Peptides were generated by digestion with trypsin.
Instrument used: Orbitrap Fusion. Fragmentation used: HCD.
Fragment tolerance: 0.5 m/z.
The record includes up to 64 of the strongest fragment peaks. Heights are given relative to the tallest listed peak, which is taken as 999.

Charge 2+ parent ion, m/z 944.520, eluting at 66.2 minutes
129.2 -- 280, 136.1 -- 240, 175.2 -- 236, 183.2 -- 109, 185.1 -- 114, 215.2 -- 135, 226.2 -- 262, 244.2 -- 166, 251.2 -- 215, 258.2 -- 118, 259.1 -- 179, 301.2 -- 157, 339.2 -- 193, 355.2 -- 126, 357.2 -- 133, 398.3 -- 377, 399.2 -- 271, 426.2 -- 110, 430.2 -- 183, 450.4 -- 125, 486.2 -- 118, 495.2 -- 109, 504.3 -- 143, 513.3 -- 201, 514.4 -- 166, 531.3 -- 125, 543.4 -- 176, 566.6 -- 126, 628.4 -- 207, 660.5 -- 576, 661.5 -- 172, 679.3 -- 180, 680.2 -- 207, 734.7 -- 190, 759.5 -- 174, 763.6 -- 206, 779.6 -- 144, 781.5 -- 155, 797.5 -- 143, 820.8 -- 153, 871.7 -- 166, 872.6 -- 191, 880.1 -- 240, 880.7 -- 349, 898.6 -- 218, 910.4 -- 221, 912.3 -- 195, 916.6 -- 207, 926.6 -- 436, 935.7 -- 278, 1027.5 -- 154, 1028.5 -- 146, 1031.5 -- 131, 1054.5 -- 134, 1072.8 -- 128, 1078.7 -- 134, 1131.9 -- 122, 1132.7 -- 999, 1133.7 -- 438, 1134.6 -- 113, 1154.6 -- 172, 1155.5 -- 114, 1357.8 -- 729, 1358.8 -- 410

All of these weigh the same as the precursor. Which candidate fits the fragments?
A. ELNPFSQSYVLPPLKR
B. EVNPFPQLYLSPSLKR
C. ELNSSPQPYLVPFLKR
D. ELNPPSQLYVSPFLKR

Selected: C, ELNSSPQPYLVPFLKR.

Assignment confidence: 0.99
Fragment matches:
imm Y: 136.1
y1: 175.2
a2: 215.2
b3-H2O: 339.2
b3: 357.2
y3-H2O: 398.3
b4-H2O: 426.2
b5-H2O: 513.3
b5: 531.3
b6: 628.4
y5: 660.5
y5 13C: 661.5
y6: 759.5
y7: 872.6
y15^2: 880.1
precursor-H2O^2: 935.7
y9: 1132.7
y9 13C: 1133.7
y11: 1357.8
y11 13C: 1358.8